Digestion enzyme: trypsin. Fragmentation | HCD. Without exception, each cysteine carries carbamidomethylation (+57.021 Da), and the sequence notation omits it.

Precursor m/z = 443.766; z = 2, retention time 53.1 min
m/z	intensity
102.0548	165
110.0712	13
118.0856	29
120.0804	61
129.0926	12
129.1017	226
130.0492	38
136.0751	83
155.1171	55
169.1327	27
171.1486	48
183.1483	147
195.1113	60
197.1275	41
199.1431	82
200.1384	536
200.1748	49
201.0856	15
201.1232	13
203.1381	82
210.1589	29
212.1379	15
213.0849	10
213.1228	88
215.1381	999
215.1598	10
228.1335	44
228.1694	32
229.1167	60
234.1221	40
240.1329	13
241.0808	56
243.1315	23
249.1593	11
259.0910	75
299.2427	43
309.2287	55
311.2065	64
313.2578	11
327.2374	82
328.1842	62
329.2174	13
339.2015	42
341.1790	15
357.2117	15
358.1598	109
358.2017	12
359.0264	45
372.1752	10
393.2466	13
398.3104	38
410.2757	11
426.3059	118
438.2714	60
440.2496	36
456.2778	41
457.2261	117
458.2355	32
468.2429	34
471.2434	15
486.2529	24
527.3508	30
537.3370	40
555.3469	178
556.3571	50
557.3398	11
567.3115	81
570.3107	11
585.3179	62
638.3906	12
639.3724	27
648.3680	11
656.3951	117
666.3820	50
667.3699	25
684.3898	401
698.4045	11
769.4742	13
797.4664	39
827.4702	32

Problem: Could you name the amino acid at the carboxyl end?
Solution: Alanine [A].

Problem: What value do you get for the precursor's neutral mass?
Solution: It is 885.517 Da, since (m/z − 1.00728) × 2 gives that value.

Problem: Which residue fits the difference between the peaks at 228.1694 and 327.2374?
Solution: A difference of 99.0680 is observed; it matches valine (V), residue mass 99.0684.

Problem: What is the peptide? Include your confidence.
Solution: KVVVEEIA
Chance of being right: 0.99

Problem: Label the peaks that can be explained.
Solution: {"203.14": "y2", "228.17": "b2", "327.24": "b3", "426.31": "b4", "555.35": "b5", "684.39": "b6", "797.47": "b7", "210.16": "b2-H2O", "309.23": "b3-H2O", "537.34": "b5-H2O", "666.38": "b6-H2O", "200.17": "a2", "299.24": "a3", "398.31": "a4", "527.35": "a5", "656.40": "a6", "769.47": "a7", "328.18": "int VVE", "358.16": "int VEE", "372.18": "int EEI", "457.23": "int VVEE", "471.24": "int VEEI", "102.05": "Imm-E"}

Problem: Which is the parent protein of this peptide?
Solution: Large ribosomal subunit protein uL10 (rplJ, P42923), residues 9 to 16.

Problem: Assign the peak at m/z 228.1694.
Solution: The peak at m/z 228.1694 comes from b2, that is, the first 2 residues (KV), charge 1+.

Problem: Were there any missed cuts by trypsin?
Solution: Yes, 1: after K1.